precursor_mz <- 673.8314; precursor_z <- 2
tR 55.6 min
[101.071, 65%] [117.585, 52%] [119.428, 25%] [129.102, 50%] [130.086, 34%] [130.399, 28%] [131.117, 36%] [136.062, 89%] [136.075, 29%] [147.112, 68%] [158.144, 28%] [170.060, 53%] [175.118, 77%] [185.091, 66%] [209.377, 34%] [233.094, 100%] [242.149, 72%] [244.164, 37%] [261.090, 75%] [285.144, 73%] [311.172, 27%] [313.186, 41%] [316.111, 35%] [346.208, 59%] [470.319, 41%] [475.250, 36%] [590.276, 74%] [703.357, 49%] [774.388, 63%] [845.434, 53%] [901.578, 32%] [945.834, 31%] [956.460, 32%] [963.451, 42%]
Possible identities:
  EMLQAAIDEAQK, 99%
Modified residues: none
Calculated mass: 1345.6548 Da
Bonds covered: 7 of 11
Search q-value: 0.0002
Protein: Argininosuccinate synthase (argG, A0A0K2G8A9)
Protein positions: 326-337
Observed mass: 1345.648 Da
Order taken from the database: E1-M2, L3-Q4, A10-Q11
Labelled peaks: imm Q 101.071; y(1)-H2O 129.102; y(1)-NH3 130.086; y(1) 147.112; a(2) 233.094; b(2) 261.090; LQA internal 313.186; DEA internal 316.111; y(3) 346.208; y(4) 475.250; y(5) 590.276; y(6) 703.357; y(8) 845.434; y(9)-NH3 956.460

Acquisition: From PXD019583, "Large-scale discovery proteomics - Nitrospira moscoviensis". Species of origin: Nitrospira moscoviensis. Recorded for this sample: run type: fraction series; strain: M-1; genome: NZ_CP011801.1; material: cells; medium: NOB mineral salts medium with nitrite; setting: membrane bioreactor, steady state; extract: soluble protein fraction, high pH reversed-phase fractionated; fraction: high pH fraction 2. The sample was digested using trypsin. Acquired on Q Exactive.